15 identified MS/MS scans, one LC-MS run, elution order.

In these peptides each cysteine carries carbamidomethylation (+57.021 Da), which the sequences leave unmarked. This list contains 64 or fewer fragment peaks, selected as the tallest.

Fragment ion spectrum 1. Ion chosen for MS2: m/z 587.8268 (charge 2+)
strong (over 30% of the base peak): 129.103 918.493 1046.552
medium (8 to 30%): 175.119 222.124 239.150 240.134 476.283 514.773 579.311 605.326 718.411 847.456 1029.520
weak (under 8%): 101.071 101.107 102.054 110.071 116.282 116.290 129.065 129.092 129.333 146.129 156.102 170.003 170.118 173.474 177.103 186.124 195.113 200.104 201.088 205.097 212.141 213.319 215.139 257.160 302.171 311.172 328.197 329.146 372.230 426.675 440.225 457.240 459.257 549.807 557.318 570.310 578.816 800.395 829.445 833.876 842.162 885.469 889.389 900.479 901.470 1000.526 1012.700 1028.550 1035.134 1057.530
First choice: KQAEIESK[hydroxyisobutyryl]R (0.90)
Molecular formula: C49H87N15O18 | Theoretical neutral mass: 1173.6354 Da | Species: Mus musculus | Residues the ladder does not order: S7-K8
Fragment ions:
| m/z | ion |
|---|---|
| 918.493 | y7 |
| 1046.552 | y8 |
| 718.411 | y5 |
| 847.456 | y6 |
| 1029.520 | y8-NH3 |
| 175.119 | y1 |
| 605.326 | y4 |
| 476.283 | y3 |
| 239.150 | b2-H2O |
| 240.134 | b2-NH3 |
| 579.311 | prec-NH3++ |
| 514.773 | y8-H2O++ |
| 257.160 | b2 |
| 1028.550 | y8-H2O |
| 101.071 | imm. Q |
| 578.816 | prec-H2O++ |
| 101.107 | a1 |
| 829.445 | y6-H2O |
| 459.257 | y3-NH3 |
| 328.197 | b3 |
| 329.146 | internal QAE |
| 311.172 | b3-NH3 |
| 372.230 | y2-NH3 |
| 457.240 | b4 |
| 200.104 | internal QA |
| 900.479 | y7-H2O |
| 102.054 | imm. E |
| 1000.526 | b8 |
| 302.171 | internal SK[hydroxyisobutyryl] |
| 901.470 | y7-NH3 |
| 201.088 | internal AE |

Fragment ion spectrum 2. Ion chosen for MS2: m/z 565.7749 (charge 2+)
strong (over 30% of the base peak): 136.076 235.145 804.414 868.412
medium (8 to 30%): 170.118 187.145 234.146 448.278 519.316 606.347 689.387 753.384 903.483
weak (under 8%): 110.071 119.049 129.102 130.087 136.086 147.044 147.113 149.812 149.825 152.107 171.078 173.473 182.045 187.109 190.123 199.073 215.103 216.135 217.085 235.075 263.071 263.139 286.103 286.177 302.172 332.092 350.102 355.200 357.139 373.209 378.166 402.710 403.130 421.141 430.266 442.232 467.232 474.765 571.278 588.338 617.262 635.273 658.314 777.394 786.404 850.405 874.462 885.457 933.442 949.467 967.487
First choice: YVDM[Oxidation]SAK[hydroxyisobutyryl]SK (0.90)
Molecular formula: C48H79N11O18S | Theoretical neutral mass: 1129.5325 Da | Species: Mus musculus | Residues the ladder does not order: none
Fragment ions:
| m/z | ion |
|---|---|
| 136.076 | imm. Y |
| 235.145 | a2 |
| 804.414 | y7-CH4SO |
| 868.412 | y7 |
| 606.347 | y5 |
| 448.278 | y3 |
| 234.146 | y2 |
| 519.316 | y4 |
| 689.387 | y6-CH4SO |
| 753.384 | y6 |
| 903.483 | y8-CH4SO |
| 263.139 | b2 |
| 967.487 | y8 |
| 378.166 | b3 |
| 263.071 | internal DM[Oxidation] |
| 373.209 | internal SAK[hydroxyisobutyryl] |
| 129.102 | y1-H2O |
| 147.113 | y1 |
| 588.338 | y5-H2O |
| 350.102 | internal DM[Oxidation]S |
| 421.141 | internal DM[Oxidation]SA |
| 332.092 | internal DM[Oxidation]S-H2O |
| 850.405 | y7-H2O |
| 130.087 | y1-NH3 |
| 355.200 | internal SAK[hydroxyisobutyryl]-H2O |
| 216.135 | y2-H2O |
| 187.109 | internal VD-CO |
| 215.103 | internal VD |
| 430.266 | y3-H2O |
| 286.177 | internal AK[hydroxyisobutyryl] |
| 949.467 | y8-H2O |
| 235.075 | internal M[Oxidation]S |
| 302.172 | internal K[hydroxyisobutyryl]S |

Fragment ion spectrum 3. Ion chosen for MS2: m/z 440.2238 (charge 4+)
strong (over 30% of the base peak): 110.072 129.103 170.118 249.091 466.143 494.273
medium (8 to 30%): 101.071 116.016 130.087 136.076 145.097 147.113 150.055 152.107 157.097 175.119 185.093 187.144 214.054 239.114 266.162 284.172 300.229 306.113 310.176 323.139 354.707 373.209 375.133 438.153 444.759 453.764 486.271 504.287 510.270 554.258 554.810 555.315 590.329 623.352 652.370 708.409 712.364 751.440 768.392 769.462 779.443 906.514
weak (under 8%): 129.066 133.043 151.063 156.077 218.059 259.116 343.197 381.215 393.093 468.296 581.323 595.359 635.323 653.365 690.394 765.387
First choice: TM[Oxidation]GCLATTHSK[hydroxyisobutyryl]AIHK (0.85)
Molecular formula: C73H124N22O24S2 | Theoretical neutral mass: 1756.8600 Da | Species: Mus musculus | Residues the ladder does not order: T1-M2, S10-K11, A12-I13
Fragment ions:
| m/z | ion |
|---|---|
| 110.072 | imm. H |
| 249.091 | b2 |
| 466.143 | b4 |
| 129.103 | y1-H2O |
| 284.172 | y2 |
| 147.113 | y1 |
| 130.087 | y1-NH3 |
| 266.162 | y2-H2O |
| 453.764 | y7++ |
| 769.462 | y6 |
| 306.113 | b3 |
| 751.440 | y6-H2O |
| 444.759 | y7-H2O++ |
| 373.209 | internal SK[hydroxyisobutyryl]A |
| 510.270 | internal HSK[hydroxyisobutyryl]A |
| 555.315 | y9++ iso1 |
| 554.810 | y9++ |
| 590.329 | y10++ |
| 504.287 | y8++ |
| 906.514 | y7 |
| 185.093 | b2-CH4SO |
| 581.323 | y10-H2O++ |
| 133.043 | imm. C(cam) |
| 468.296 | y4 |

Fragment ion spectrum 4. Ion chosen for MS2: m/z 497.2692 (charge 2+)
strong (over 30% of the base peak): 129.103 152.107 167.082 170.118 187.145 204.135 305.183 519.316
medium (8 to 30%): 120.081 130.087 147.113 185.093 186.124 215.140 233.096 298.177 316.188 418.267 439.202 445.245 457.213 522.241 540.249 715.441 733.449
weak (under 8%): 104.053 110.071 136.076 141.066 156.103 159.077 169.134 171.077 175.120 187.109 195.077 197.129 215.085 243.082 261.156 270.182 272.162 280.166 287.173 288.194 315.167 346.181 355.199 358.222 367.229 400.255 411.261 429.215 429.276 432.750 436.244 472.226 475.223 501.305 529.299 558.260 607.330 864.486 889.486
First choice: EMK[hydroxyisobutyryl]TITGK (0.90)
Molecular formula: C42H76N10O15S | Theoretical neutral mass: 992.5212 Da | Species: Mus musculus | Residues the ladder does not order: none
Fragment ions:
| m/z | ion |
|---|---|
| 305.183 | y3 |
| 519.316 | y5 |
| 204.135 | y2 |
| 129.103 | y1-H2O |
| 187.145 | internal TI-CO |
| 418.267 | y4 |
| 147.113 | y1 |
| 733.449 | y6 |
| 233.096 | a2 |
| 457.213 | b3-H2O |
| 130.087 | y1-NH3 |
| 316.188 | internal K[hydroxyisobutyryl]T |
| 298.177 | internal K[hydroxyisobutyryl]T-H2O |
| 715.441 | y6-H2O |
| 215.140 | internal TI |
| 186.124 | y2-H2O |
| 187.109 | y2-NH3 |
| 558.260 | b4-H2O |
| 501.305 | y5-H2O |
| 287.173 | y3-H2O |
| 104.053 | imm. M |
| 159.077 | internal TG |
| 358.222 | y6-H2O++ |
| 367.229 | y6++ |
| 475.223 | b3 |
| 243.082 | b2-H2O |
| 288.194 | internal K[hydroxyisobutyryl]T-CO |
| 432.750 | y7++ |
| 864.486 | y7 |
| 400.255 | y4-H2O |
| 272.162 | internal ITG |
| 346.181 | internal MK[hydroxyisobutyryl] |
| 141.066 | internal TG-H2O |
| 197.129 | internal TI-H2O |

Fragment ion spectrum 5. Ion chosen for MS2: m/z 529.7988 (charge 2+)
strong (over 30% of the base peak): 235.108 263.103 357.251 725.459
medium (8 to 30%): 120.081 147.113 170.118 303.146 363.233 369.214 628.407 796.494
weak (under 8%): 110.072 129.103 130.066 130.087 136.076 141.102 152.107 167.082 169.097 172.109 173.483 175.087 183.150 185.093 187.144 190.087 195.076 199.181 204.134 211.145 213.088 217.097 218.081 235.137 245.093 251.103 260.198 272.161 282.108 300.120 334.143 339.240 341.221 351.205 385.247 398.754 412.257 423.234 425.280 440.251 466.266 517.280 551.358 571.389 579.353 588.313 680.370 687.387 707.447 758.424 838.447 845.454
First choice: DFAPGK[hydroxyisobutyryl]PLK (0.90)
Molecular formula: C50H79N11O14 | Theoretical neutral mass: 1057.5808 Da | Species: Mus musculus | Residues the ladder does not order: D1-F2
Fragment ions:
| m/z | ion |
|---|---|
| 235.108 | a2 |
| 725.459 | y6 |
| 263.103 | b2 |
| 357.251 | y3 |
| 363.233 | y6++ |
| 369.214 | internal PGK[hydroxyisobutyryl] |
| 628.407 | y5 |
| 796.494 | y7 |
| 120.081 | imm. F |
| 147.113 | y1 |
| 129.103 | y1-H2O |
| 579.353 | internal PGK[hydroxyisobutyryl]PL |
| 571.389 | y4 |
| 211.145 | internal PL |
| 183.150 | internal PL-CO |
| 130.087 | y1-NH3 |
| 440.251 | internal APGK[hydroxyisobutyryl] |
| 466.266 | internal PGK[hydroxyisobutyryl]P |
| 260.198 | y2 |
| 334.143 | b3 |
| 339.240 | y3-H2O |
| 141.102 | internal AP-CO |
| 398.754 | y7++ |
| 169.097 | internal AP |
| 245.093 | b2-H2O |
| 272.161 | internal GK[hydroxyisobutyryl] |
| 425.280 | internal K[hydroxyisobutyryl]PL |

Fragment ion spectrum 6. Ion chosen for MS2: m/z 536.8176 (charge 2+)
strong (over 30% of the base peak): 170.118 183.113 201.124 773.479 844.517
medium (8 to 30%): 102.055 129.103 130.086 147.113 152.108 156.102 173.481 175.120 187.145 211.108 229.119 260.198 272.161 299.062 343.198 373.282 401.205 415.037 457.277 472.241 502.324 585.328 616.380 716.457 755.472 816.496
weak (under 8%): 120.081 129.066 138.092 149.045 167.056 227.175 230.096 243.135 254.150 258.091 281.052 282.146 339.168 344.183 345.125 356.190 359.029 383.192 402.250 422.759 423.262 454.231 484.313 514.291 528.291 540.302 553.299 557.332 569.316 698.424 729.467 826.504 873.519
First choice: EVAGK[hydroxyisobutyryl]ELLK (0.90)
Molecular formula: C48H85N11O16 | Theoretical neutral mass: 1071.6176 Da | Species: Mus musculus | Residues the ladder does not order: E1-V2
Fragment ions:
| m/z | ion |
|---|---|
| 201.124 | a2 |
| 844.517 | y7 |
| 773.479 | y6 |
| 147.113 | y1 |
| 502.324 | y4 |
| 401.205 | internal GK[hydroxyisobutyryl]E |
| 260.198 | y2 |
| 373.282 | y3 |
| 229.119 | b2 |
| 129.103 | y1-H2O |
| 343.198 | internal AGK[hydroxyisobutyryl] |
| 472.241 | internal AGK[hydroxyisobutyryl]E |
| 716.457 | y5 |
| 272.161 | a3 |
| 130.086 | y1-NH3 |
| 211.108 | b2-H2O |
| 755.472 | y6-H2O |
| 102.055 | a1 |
| 514.291 | internal GK[hydroxyisobutyryl]EL |
| 243.135 | internal EL |
| 344.183 | internal K[hydroxyisobutyryl]E |
| 484.313 | y4-H2O |
| 282.146 | b3-H2O |
| 129.066 | internal AG |
| 826.504 | y7-H2O |
| 383.192 | internal GK[hydroxyisobutyryl]E-H2O |
| 553.299 | b5-H2O |
| 422.759 | y7++ |
| 339.168 | b4-H2O |
| 227.175 | internal LL |

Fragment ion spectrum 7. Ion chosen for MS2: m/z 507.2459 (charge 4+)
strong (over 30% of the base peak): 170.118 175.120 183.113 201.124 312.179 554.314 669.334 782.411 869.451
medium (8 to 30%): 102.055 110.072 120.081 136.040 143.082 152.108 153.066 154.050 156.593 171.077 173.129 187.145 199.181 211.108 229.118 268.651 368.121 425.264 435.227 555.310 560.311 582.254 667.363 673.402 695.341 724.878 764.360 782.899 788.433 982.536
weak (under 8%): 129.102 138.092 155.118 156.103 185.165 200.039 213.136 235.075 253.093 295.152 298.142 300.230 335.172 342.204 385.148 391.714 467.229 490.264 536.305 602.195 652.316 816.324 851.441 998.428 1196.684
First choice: EVSM[Oxidation]DDHK[hydroxyisobutyryl]LSLDELHR (0.90)
Molecular formula: C84H136N24O32S | Theoretical neutral mass: 2024.9473 Da | Species: Mus musculus | Residues the ladder does not order: E1-V2, S3-D5, H7-K8, D12-E13
Fragment ions:
| m/z | ion |
|---|---|
| 669.334 | y5 |
| 201.124 | a2 |
| 869.451 | y7 |
| 175.120 | y1 |
| 312.179 | y2 |
| 110.072 | imm. H |
| 982.536 | y8 |
| 425.264 | y3 |
| 582.254 | internal DDHK[hydroxyisobutyryl] |
| 667.363 | y10++ |
| 368.121 | internal DDH |
| 102.055 | a1 |
| 211.108 | b2-H2O |
| 229.118 | b2 |
| 268.651 | y4-H2O++ |
| 435.227 | y7++ |
| 156.593 | y2++ |
| 724.878 | y11++ |
| 295.152 | y2-NH3 |
| 391.714 | y6++ |
| 213.136 | y3++ |
| 335.172 | y5++ |
| 253.093 | internal DH |
| 235.075 | internal SM[Oxidation] |
| 298.142 | b3-H2O |
| 467.229 | internal DHK[hydroxyisobutyryl] |
| 851.441 | y7-H2O |

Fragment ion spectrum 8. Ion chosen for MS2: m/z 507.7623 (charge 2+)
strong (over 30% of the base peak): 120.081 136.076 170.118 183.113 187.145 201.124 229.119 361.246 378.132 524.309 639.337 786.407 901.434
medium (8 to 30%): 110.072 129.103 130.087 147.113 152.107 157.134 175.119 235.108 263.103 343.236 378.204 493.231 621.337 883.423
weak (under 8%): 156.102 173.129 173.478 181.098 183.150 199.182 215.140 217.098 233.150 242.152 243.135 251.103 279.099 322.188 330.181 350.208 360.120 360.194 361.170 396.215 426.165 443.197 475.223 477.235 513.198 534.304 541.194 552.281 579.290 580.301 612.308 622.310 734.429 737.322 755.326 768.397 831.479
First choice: LDFDYK[hydroxyisobutyryl]K (0.90)
Molecular formula: C48H71N9O15 | Theoretical neutral mass: 1013.5070 Da | Residues the ladder does not order: none
Fragment ions:
| m/z | ion |
|---|---|
| 361.246 | y2 |
| 120.081 | imm. F |
| 201.124 | a2 |
| 901.434 | y6 |
| 786.407 | y5 |
| 524.309 | y3 |
| 639.337 | y4 |
| 136.076 | imm. Y |
| 229.119 | b2 |
| 378.132 | internal DFD |
| 263.103 | internal DF |
| 235.108 | internal DF-CO |
| 378.204 | internal YK[hydroxyisobutyryl] |
| 493.231 | internal DYK[hydroxyisobutyryl] |
| 343.236 | y2-H2O |
| 147.113 | y1 |
| 129.103 | y1-H2O |
| 130.087 | y1-NH3 |
| 883.423 | y6-H2O |
| 350.208 | internal YK[hydroxyisobutyryl]-CO |
| 426.165 | internal FDY |
| 541.194 | internal DFDY |
| 768.397 | y5-H2O |
| 251.103 | internal DY-CO |
| 622.310 | y4-NH3 |
| 279.099 | internal DY |

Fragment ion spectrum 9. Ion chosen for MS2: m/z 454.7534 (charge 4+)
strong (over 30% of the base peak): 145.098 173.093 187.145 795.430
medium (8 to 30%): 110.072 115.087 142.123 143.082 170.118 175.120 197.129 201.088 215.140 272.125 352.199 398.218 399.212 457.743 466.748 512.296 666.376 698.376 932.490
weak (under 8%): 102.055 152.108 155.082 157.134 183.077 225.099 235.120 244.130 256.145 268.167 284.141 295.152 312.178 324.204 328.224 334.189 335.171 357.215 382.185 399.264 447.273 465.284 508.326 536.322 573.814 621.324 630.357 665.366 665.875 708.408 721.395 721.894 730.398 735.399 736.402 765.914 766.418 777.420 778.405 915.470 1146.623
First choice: ITAAEALK[hydroxyisobutyryl]HPWISHR (0.90)
Molecular formula: C83H130N24O22 | Theoretical neutral mass: 1814.9792 Da | Species: Mus musculus | Residues the ladder does not order: I1-T2
Fragment ions:
| m/z | ion |
|---|---|
| 795.430 | y6 |
| 145.098 | internal TA-CO |
| 173.093 | internal TA |
| 187.145 | a2 |
| 110.072 | imm. H |
| 932.490 | y7 |
| 399.212 | y3 |
| 115.087 | internal AA-CO |
| 175.120 | y1 |
| 201.088 | internal AE |
| 272.125 | internal AAE |
| 352.199 | internal K[hydroxyisobutyryl]H |
| 143.082 | internal AA |
| 512.296 | y4 |
| 698.376 | y5 |
| 457.743 | y7-H2O++ |
| 398.218 | y6++ |
| 466.748 | y7++ |
| 215.140 | b2 |
| 197.129 | b2-H2O |
| 666.376 | y10++ iso1 |
| 778.405 | y6-NH3 |
| 665.875 | y10++ |
| 155.082 | internal TA-H2O |
| 268.167 | b3-H2O |
| 573.814 | y8++ |
| 324.204 | internal K[hydroxyisobutyryl]H-CO |
| 244.130 | internal TAA |
| 399.264 | internal ALK[hydroxyisobutyryl] |
| 465.284 | internal LK[hydroxyisobutyryl]H |
| 766.418 | y12++ iso1 |
| 284.141 | internal PW |
| 1146.623 | y8 |
| 765.914 | y12++ |
| 312.178 | y2 |
| 235.120 | internal HP |
| 102.055 | imm. E |
| 721.894 | y11-H2O++ iso1 |
| 730.398 | y11++ |
| 630.357 | y9++ |
| 721.395 | y11-H2O++ |
| 382.185 | y3-NH3 |
| 357.215 | b4 |
| 256.145 | internal PW-CO |
| 183.077 | internal AE-H2O |
| 225.099 | internal SH |
| 536.322 | internal ALK[hydroxyisobutyryl]H |
| 328.224 | internal LK[hydroxyisobutyryl] |
| 777.420 | y6-H2O |
| 295.152 | y2-NH3 |
| 915.470 | y7-NH3 |

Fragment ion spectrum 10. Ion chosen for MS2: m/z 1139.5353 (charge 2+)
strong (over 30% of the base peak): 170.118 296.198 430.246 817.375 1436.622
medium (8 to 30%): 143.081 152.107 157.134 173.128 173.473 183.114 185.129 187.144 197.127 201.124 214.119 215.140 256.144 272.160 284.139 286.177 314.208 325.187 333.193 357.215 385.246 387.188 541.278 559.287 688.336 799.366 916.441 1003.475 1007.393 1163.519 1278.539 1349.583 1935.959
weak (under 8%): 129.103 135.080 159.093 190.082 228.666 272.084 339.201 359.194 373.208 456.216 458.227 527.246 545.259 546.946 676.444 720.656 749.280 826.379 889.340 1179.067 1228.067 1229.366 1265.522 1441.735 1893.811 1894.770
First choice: VTLAAN[Deamidated]GK[hydroxyisobutyryl]SADCSVEEEPWK (0.90)
Molecular formula: C97H152N24O37S | Theoretical neutral mass: 2277.0471 Da | Species: Mus musculus | Residues the ladder does not order: V1-T2, A5-K8, W19-K20
Fragment ions:
| m/z | ion |
|---|---|
| 430.246 | y3 |
| 296.198 | b3-H2O |
| 1436.622 | y12 |
| 817.375 | y6 |
| 201.124 | b2 |
| 183.114 | b2-H2O |
| 286.177 | internal TLA |
| 541.278 | y4-H2O |
| 284.139 | internal PW |
| 215.140 | internal TL |
| 187.144 | internal TL-CO |
| 688.336 | y5 |
| 1349.583 | y11 |
| 333.193 | y2 |
| 1003.475 | y8 |
| 185.129 | internal LA |
| 1278.539 | y10 |
| 256.144 | internal PW-CO |
| 385.246 | b4 |
| 357.215 | internal TLAA |
| 387.188 | internal N[Deamidated]GK[hydroxyisobutyryl] |
| 559.287 | y4 |
| 1163.519 | y9 |
| 143.081 | internal AA |
| 173.128 | a2 |
| 272.160 | internal GK[hydroxyisobutyryl] |
| 157.134 | internal LA-CO |
| 197.127 | internal TL-H2O |
| 314.208 | b3 |
| 799.366 | y6-H2O |
| 916.441 | y7 |
| 1893.811 | y16 |
| 359.194 | internal GK[hydroxyisobutyryl]S |
| 129.103 | y1-H2O |
| 159.093 | imm. W |
| 458.227 | internal AN[Deamidated]GK[hydroxyisobutyryl] |
| 373.208 | internal K[hydroxyisobutyryl]SA |

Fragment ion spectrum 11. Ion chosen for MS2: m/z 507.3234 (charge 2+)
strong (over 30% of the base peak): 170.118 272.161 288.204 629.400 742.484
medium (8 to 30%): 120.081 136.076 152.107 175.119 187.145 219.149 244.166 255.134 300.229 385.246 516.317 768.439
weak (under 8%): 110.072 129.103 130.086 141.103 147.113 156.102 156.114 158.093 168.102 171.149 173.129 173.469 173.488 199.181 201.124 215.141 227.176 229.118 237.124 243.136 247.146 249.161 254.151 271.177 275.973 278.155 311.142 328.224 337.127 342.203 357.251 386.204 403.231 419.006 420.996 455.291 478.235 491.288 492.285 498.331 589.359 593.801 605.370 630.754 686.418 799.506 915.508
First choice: GK[hydroxyisobutyryl]ILIDIR (0.90)
Molecular formula: C46H84N12O13 | Theoretical neutral mass: 1012.6281 Da | Species: Mus musculus | Residues the ladder does not order: G1-K2
Fragment ions:
| m/z | ion |
|---|---|
| 288.204 | y2 |
| 742.484 | y6 |
| 272.161 | b2 |
| 629.400 | y5 |
| 175.119 | y1 |
| 255.134 | b2-NH3 |
| 244.166 | a2 |
| 516.317 | y4 |
| 385.246 | b3 |
| 300.229 | internal K[hydroxyisobutyryl]I-CO |
| 403.231 | y3 |
| 271.177 | y2-NH3 |
| 199.181 | internal IL-CO |
| 342.203 | internal LID |
| 254.151 | b2-H2O |
| 227.176 | internal IL |
| 229.118 | internal ID |
| 201.124 | internal ID-CO |
| 328.224 | internal K[hydroxyisobutyryl]I |
| 158.093 | y1-NH3 |
| 386.204 | y3-NH3 |
| 455.291 | internal ILID |
| 498.331 | b4 |
| 357.251 | a3 |

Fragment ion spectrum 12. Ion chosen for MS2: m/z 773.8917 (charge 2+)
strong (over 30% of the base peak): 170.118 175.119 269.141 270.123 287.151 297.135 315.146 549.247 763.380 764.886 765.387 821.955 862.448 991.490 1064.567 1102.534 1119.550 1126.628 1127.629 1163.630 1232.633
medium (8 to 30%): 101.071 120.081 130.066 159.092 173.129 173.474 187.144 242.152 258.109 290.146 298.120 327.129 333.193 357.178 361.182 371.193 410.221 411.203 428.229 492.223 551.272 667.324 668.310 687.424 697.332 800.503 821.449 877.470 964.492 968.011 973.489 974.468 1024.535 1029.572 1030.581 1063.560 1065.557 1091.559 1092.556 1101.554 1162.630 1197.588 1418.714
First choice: QWLQEVK[hydroxyisobutyryl]GMADR (0.90)
Molecular formula: C67H107N19O21S | Theoretical neutral mass: 1545.7610 Da | Species: Mus musculus | Residues the ladder does not order: none
Fragment ions:
| m/z | ion |
|---|---|
| 1232.633 | y10 |
| 1119.550 | y9 |
| 991.490 | y8 |
| 549.247 | y5 |
| 763.380 | y6 |
| 175.119 | y1 |
| 287.151 | a2 |
| 862.448 | y7 |
| 765.387 | prec-H2O++ iso1 |
| 297.135 | b2-H2O |
| 764.886 | prec-H2O++ |
| 315.146 | b2 |
| 242.152 | internal LQ |
| 258.109 | internal QE |
| 428.229 | b3 |
| 411.203 | b3-NH3 |
| 159.092 | imm. W |
| 361.182 | y3 |
| 974.468 | y8-NH3 |
| 298.120 | b2-NH3 |
| 101.071 | a1 |
| 551.272 | y9-H2O++ |
| 973.489 | y8-H2O |
| 410.221 | b3-H2O |
| 667.324 | b5-H2O |
| 668.310 | b5-NH3 |
| 492.223 | y4 |
| 290.146 | y2 |
| 357.178 | internal QEV |
| 371.193 | internal LQE |
| 1418.714 | y11 |

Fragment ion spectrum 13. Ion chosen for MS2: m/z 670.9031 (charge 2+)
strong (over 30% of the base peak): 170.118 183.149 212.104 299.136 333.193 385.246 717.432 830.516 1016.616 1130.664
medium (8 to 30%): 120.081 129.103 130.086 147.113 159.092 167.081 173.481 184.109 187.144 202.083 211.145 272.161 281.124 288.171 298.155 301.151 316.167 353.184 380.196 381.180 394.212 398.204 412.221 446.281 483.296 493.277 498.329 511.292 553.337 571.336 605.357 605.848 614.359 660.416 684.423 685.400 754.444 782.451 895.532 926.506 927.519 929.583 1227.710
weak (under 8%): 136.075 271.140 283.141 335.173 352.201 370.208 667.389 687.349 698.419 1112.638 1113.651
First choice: LPNSVLGK[hydroxyisobutyryl]IWK (0.90)
Molecular formula: C64H105N15O16 | Theoretical neutral mass: 1339.7864 Da | Residues the ladder does not order: none
Fragment ions:
| m/z | ion |
|---|---|
| 830.516 | y6 |
| 717.432 | y5 |
| 333.193 | y2 |
| 1130.664 | y9 |
| 212.104 | internal PN |
| 1016.616 | y8 |
| 385.246 | internal LGK[hydroxyisobutyryl] |
| 299.136 | internal PNS |
| 183.149 | a2 |
| 211.145 | b2 |
| 159.092 | imm. W |
| 929.583 | y7 |
| 147.113 | y1 |
| 614.359 | y10++ |
| 281.124 | internal PNS-H2O |
| 446.281 | y3 |
| 129.103 | y1-H2O |
| 272.161 | internal GK[hydroxyisobutyryl] |
| 398.204 | internal PNSV |
| 184.109 | internal PN-CO |
| 483.296 | a5 |
| 498.329 | internal LGK[hydroxyisobutyryl]I |
| 316.167 | y2-NH3 |
| 511.292 | b5 |
| 493.277 | b5-H2O |
| 394.212 | b4-H2O |
| 1227.710 | y10 |
| 412.221 | b4 |
| 130.086 | y1-NH3 |
| 605.848 | y10-NH3++ |
| 202.083 | internal NS |
| 895.532 | b8 |
| 660.416 | y4 |
| 605.357 | y10-H2O++ |
| 301.151 | internal NSV |
| 1113.651 | y9-H2O iso1 |
| 1112.638 | y9-H2O |
| 283.141 | internal NSV-H2O |

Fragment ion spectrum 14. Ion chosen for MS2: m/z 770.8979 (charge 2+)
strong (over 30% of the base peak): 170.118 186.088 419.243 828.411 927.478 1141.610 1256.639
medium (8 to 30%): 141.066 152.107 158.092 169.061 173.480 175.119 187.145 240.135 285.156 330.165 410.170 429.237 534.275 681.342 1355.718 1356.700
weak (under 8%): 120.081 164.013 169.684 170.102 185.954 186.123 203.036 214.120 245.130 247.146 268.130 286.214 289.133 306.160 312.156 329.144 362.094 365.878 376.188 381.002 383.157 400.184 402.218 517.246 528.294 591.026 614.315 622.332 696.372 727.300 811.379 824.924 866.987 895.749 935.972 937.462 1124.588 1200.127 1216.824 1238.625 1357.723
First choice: ANVDK[hydroxyisobutyryl]VFFDLMR (0.90)
Molecular formula: C70H109N17O20S | Theoretical neutral mass: 1539.7755 Da | Residues the ladder does not order: A1-N2
Fragment ions:
| m/z | ion |
|---|---|
| 828.411 | y6 |
| 186.088 | b2 |
| 927.478 | y7 |
| 1256.639 | y9 |
| 419.243 | y3 |
| 1141.610 | y8 |
| 175.119 | y1 |
| 169.061 | b2-NH3 |
| 681.342 | y5 |
| 429.237 | internal VDK[hydroxyisobutyryl] |
| 330.165 | internal DK[hydroxyisobutyryl] |
| 410.170 | internal FFD |
| 158.092 | a2 |
| 534.275 | y4 |
| 285.156 | b3 |
| 1355.718 | y10 |
| 214.120 | internal NV |
| 400.184 | b4 |
| 376.188 | internal FDL |
| 186.123 | internal NV-CO |
| 289.133 | y2-NH3 |
| 614.315 | b5 |
| 120.081 | imm. F |
| 1238.625 | y9-H2O |
| 306.160 | y2 |
| 329.144 | internal NVD |
| 268.130 | b3-NH3 |
| 383.157 | b4-NH3 |
| 402.218 | y3-NH3 |
| 1124.588 | y8-NH3 |
| 245.130 | internal LM |
| 811.379 | y6-NH3 |
| 517.246 | y4-NH3 |
| 247.146 | internal VF |

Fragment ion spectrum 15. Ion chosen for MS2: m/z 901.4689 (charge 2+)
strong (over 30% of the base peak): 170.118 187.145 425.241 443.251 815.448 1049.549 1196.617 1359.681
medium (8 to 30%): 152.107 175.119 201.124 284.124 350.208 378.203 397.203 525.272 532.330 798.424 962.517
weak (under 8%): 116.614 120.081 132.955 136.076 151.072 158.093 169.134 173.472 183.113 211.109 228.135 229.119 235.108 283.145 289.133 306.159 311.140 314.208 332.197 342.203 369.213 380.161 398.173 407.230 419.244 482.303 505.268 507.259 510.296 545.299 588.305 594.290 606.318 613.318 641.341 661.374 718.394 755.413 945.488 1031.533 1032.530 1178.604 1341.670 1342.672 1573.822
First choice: EVK[hydroxyisobutyryl]YFSFPGELLMR (0.90)
Molecular formula: C85H128N18O23S | Theoretical neutral mass: 1800.9120 Da | Species: Mus musculus | Residues the ladder does not order: E1-V2
Fragment ions:
| m/z | ion |
|---|---|
| 815.448 | y7 |
| 1196.617 | y10 |
| 425.241 | b3-H2O |
| 1049.549 | y9 |
| 1359.681 | y11 |
| 443.251 | b3 |
| 962.517 | y8 |
| 350.208 | internal K[hydroxyisobutyryl]Y-CO |
| 201.124 | a2 |
| 175.119 | y1 |
| 532.330 | y4 |
| 378.203 | internal K[hydroxyisobutyryl]Y |
| 284.124 | internal PGE |
| 798.424 | y7-NH3 |
| 525.272 | internal K[hydroxyisobutyryl]YF |
| 510.296 | internal PGELL |
| 120.081 | imm. F |
| 718.394 | y6 |
| 588.305 | b4-H2O |
| 419.244 | y3 |
| 306.159 | y2 |
| 136.076 | imm. Y |
| 283.145 | internal YF-CO |
| 314.208 | internal VK[hydroxyisobutyryl] |
| 1573.822 | y12 |
| 211.109 | b2-H2O |
| 229.119 | b2 |
| 1178.604 | y10-H2O |
| 945.488 | y8-NH3 |
| 289.133 | y2-NH3 |
| 311.140 | internal YF |
| 380.161 | internal YFS-H2O |
| 606.318 | b4 |
| 1032.530 | y9-NH3 |
| 1031.533 | y9-H2O |
| 661.374 | y5 |
| 1342.672 | y11-H2O iso1 |
| 398.173 | internal YFS |
| 235.108 | internal FS |
| 1341.670 | y11-H2O |
| 158.093 | y1-NH3 |

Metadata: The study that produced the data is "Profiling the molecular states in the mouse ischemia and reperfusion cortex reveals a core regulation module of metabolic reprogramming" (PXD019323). The analysed material came from Mus musculus. The proteins underwent trypsin digestion. Fragmentation: HCD; instrument: Q Exactive Plus.